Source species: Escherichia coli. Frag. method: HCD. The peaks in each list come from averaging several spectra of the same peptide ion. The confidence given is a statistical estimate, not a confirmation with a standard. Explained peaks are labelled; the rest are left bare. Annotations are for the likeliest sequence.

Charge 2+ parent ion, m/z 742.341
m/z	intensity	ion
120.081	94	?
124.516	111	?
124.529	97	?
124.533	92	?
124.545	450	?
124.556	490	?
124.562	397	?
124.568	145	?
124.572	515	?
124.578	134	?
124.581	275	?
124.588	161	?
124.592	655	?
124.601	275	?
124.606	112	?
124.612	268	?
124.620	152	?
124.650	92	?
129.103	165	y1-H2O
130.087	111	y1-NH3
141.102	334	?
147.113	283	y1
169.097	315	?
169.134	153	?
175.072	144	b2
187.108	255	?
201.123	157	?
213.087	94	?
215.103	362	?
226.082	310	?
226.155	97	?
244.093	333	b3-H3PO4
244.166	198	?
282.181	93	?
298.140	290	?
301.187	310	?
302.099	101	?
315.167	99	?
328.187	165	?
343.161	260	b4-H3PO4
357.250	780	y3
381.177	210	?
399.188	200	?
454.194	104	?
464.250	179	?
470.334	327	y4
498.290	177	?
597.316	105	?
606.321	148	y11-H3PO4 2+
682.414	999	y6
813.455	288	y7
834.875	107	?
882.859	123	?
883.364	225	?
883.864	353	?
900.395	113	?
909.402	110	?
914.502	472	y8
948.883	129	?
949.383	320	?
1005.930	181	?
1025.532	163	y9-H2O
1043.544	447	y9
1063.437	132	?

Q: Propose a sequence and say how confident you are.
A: SSS[Phospho]VETMPDLPLK
Confidence: very likely

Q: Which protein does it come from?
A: Phosphoenolpyruvate synthase (ppsA, P23538), residues 473 to 485.

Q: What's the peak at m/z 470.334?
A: At m/z 470.334: y4, corresponding to the last 4 residues (LPLK), charge 1+.

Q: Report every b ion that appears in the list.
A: b2.

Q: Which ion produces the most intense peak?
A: The peak at m/z 682.414 is assigned to y6, which represents the last 6 residues (PDLPLK), charge 1+.